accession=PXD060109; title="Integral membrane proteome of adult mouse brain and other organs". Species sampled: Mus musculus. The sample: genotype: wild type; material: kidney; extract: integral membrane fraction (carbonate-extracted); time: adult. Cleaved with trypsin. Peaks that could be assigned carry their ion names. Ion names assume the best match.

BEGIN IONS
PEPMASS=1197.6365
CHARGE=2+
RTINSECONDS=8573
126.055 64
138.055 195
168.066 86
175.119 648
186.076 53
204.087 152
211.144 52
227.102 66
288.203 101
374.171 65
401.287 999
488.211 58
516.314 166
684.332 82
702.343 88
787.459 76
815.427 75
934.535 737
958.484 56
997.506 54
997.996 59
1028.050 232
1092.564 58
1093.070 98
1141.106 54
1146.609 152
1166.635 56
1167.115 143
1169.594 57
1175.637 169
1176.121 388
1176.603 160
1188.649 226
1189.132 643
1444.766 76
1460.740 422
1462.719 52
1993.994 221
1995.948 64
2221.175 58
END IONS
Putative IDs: no reliable match
Observed mass: 2393.258 Da